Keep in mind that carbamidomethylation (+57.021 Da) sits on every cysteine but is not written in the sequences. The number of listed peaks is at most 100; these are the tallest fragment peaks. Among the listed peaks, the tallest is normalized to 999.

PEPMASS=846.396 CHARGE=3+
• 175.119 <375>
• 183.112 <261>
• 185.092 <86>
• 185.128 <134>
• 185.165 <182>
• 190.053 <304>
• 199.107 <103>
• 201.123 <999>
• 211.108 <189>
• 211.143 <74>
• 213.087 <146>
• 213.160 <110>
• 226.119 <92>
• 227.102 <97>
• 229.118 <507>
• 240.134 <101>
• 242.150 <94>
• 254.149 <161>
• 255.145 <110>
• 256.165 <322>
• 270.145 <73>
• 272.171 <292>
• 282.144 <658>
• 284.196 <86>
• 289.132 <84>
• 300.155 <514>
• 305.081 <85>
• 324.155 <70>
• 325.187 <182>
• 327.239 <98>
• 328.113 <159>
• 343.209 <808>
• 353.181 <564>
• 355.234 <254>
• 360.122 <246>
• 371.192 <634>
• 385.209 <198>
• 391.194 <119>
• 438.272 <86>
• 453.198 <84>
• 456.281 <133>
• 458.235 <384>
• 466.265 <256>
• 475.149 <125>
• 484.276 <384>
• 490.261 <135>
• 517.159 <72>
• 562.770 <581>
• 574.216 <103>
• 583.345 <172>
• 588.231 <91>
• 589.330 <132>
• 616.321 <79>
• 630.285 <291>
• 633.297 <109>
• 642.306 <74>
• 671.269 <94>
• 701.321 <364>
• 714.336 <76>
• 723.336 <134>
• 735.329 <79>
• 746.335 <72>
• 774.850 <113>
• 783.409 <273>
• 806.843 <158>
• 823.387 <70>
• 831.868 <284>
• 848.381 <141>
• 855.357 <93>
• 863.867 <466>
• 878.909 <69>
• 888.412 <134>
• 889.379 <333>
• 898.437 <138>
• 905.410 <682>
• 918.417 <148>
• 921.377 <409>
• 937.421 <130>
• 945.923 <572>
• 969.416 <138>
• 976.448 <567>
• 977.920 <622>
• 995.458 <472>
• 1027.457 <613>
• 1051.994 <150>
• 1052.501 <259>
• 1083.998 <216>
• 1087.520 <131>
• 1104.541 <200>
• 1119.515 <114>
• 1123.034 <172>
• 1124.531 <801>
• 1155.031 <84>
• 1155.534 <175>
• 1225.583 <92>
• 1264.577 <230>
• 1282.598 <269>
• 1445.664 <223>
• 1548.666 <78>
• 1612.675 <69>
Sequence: EVAALVIDNGSGM[Oxidation]CKAGFAGDDAPR - high
Modifications: oxidation on M13
Chemical formula: C105H169N31O38S2
Monoisotopic mass: 2536.1686 Da
Matched intensity: 69%
Bonds covered: 19 of 24
Measured neutral mass: 2536.166 Da
Order not shown by the fragments: E1-V2, G10-M13, G20-D21
Matched peaks:
175.119 y1
185.128 AL internal
185.165 LV-CO internal
201.123 a2
211.108 b2-H2O
213.160 LV internal
229.118 b2
242.150 VAA internal
255.145 y2-NH3
256.165 AAL internal
272.171 y2
282.144 b3-H2O
284.196 ALV internal
289.132 CK internal
300.155 b3
343.209 y3
353.181 b4-H2O
355.234 VAAL internal
371.192 b4
456.281 a5
458.235 y4
466.265 b5-H2O
484.276 b5
583.345 b6
630.285 y6
701.321 y7
774.850 y16-CH4SO++
806.843 y16++
831.868 y17-CH4SO++
848.381 y8
855.357 y17-NH3++
863.867 y17++
889.379 y18-CH4SO++
905.410 y9
921.377 y18++
945.923 y19-CH4SO++
969.416 y19-NH3++
976.448 y10
977.920 y19++
995.458 y20-CH4SO++
1027.457 y20++
1051.994 y21-CH4SO++
1052.501 y21-CH4SO++ isotope
1083.998 y21++
1087.520 y11-NH3
1104.541 y11
1119.515 y22++
1123.034 y23-CH4SO++
1155.031 y23++
1155.534 y23++ isotope
1264.577 y12
1612.675 y16

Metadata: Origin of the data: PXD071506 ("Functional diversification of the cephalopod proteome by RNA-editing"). Species in the dataset: Homo sapiens and Doryteuthis pealeii. Digested with trypsin. Spectra were acquired by HCD fragmentation; the instrument was Orbitrap Exploris 480.